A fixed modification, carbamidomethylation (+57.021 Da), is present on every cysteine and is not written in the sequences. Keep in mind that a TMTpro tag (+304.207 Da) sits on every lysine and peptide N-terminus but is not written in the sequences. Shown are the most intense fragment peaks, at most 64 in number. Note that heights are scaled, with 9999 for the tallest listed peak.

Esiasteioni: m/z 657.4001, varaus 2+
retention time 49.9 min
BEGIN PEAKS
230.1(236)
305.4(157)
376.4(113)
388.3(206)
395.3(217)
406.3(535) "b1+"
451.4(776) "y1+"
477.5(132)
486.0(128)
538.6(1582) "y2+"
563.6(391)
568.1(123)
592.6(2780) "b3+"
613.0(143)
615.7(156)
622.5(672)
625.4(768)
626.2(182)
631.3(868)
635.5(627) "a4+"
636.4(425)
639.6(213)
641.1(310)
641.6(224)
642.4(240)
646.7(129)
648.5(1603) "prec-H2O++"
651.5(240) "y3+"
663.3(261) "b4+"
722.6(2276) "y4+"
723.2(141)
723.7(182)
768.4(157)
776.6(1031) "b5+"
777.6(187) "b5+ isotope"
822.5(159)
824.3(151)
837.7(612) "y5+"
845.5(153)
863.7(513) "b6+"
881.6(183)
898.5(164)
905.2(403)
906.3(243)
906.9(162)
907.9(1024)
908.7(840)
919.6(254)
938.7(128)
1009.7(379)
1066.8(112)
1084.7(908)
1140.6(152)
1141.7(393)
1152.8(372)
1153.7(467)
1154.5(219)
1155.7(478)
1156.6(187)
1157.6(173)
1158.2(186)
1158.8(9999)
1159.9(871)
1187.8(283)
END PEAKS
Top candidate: TADAISK
Est. probability: 99%
Close rivals: -
Calculated mass: 1312.7848 Da | Error: +0.7 ppm | Share of listed intensity explained: 34% | Cleavages seen: 6 of 6 | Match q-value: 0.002 | From protein: Receptor expression-enhancing protein 5 (Reep5, Q60870) | Location: 162-168 | Taxon: Mus musculus | Termini: one end was not made by the enzyme

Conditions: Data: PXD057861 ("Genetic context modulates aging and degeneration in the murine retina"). Material from Mus musculus was analysed. Proteomics part of a multi-omics study of retinal aging across nine genetically diverse mouse strains (C57BL/6J, 129S1/SvImJ, NZO/HlLtJ, WSB/EiJ, CAST/EiJ, PWK/PhJ, NOD/ShiLtJ, A/J, BALB/cJ) at 4, 12 and 18+ months in both sexes. Retinal samples were randomized into TMTpro 16-plex multiplexes with a pooled carrier channel, so each run mixes strains and ages. Conditions of this sample: material: retina; mixed conditions: nine mouse strains at 4, 12 and 18 months, both sexes, plus pooled carrier channel. Digestion: trypsin. Instrument used: Orbitrap Eclipse. Fragmentation used: CID. The fragment scans are low resolution (about ±0.5 m/z).